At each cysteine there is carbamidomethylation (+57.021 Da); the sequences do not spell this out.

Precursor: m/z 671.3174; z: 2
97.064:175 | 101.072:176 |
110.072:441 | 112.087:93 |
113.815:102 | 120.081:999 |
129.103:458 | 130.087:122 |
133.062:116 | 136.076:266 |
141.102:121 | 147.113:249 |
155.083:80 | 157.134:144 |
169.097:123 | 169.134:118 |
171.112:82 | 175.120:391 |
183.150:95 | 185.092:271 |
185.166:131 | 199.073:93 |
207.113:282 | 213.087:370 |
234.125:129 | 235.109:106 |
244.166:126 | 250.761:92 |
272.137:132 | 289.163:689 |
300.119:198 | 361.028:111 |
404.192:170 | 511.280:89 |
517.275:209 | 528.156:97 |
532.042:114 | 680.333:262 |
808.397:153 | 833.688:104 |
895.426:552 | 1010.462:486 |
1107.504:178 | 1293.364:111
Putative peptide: FSPDSQYIDNR [0.90]
Precursor error: +15.3 ppm; Share of listed intensity explained: 62%; From protein: Partitioning defective 3 homolog (PARD3, Q8TEW0); Position in protein: 382-392; Measured neutral mass: 1340.620 Da
Annotation:
175.120  y1
289.163  y2
404.192  y3
517.275  y4
680.333  y5
808.397  y6
895.426  y7
1010.462  y8
1107.504  y9
235.109  b2
272.137  y2-NH3
207.113  a2
185.092  int SP
213.087  int PD
300.119  int SPD
101.072  Q immonium
112.087  R-NH3 immonium
120.081  F immonium
136.076  Y immonium

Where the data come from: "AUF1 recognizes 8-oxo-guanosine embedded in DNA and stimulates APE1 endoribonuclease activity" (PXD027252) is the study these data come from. Sample species: Homo sapiens. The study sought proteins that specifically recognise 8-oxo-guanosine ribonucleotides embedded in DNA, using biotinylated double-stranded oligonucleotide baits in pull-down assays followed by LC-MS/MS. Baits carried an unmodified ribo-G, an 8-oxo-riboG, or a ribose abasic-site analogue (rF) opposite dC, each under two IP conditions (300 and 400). Proteins were cut into peptides with trypsin. How were the spectra acquired? On Q Exactive, using HCD.